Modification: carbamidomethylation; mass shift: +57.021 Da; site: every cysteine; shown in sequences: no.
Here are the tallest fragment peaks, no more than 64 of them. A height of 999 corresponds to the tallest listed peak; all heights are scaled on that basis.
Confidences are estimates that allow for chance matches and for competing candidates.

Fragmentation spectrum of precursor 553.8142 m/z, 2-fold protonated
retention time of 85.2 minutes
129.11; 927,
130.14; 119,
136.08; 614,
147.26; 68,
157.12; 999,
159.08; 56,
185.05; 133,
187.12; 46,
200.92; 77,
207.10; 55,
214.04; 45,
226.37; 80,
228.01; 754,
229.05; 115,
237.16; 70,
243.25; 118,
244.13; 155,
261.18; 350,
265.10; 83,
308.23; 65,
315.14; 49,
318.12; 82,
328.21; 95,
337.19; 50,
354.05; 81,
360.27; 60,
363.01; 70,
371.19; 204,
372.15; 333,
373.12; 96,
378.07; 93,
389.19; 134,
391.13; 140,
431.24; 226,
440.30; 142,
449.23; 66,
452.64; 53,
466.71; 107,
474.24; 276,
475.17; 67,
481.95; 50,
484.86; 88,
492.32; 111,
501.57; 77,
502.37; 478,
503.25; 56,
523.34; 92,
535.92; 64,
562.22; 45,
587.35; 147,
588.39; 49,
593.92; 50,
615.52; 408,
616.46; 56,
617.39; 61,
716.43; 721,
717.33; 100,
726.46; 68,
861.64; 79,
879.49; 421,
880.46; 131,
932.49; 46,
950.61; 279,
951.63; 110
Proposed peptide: [Carbamyl]-LAYTLIQNK (highly likely)
PTMs: carbamylation on the N-terminus | Elemental formula: C50H83N13O15 | Calculated mass: 1105.6132 Da | Intensity explained: 73% | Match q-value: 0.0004 | Order not shown by the fragments: none
Annotated peaks:
ion	m/z
b1	157.12
a1	129.11
b2	228.01
y6	716.43
imm. Y	136.08
y4	502.37
y7	879.49
y5	615.52
y2	261.18
y8	950.61
b4-H2O	474.24
y3-H2O	371.19
y2-NH3	244.13
b5-H2O	587.35
y7^2+	440.30
b3	391.13
y3	389.19
y7 iso1	880.46
y2-H2O	243.25
b4	492.32
y8 iso1	951.63
y6 iso1	717.33
y7-H2O	861.64
y1	147.26
b4-H2O iso1	475.17
y5^2+	308.23
y5 iso1	616.46
y4 iso1	503.25
b5-H2O iso1	588.39

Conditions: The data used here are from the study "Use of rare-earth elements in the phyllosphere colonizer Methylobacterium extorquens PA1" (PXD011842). Organism of origin: Methylorubrum extorquens PA1. Conditions of this sample: strain: PA1; material: bacterial cells. Proteolysis: trypsin. Tandem mass spectra were obtained on Orbitrap Fusion by means of HCD fragmentation. Fragment m/z values are accurate only to about 0.5.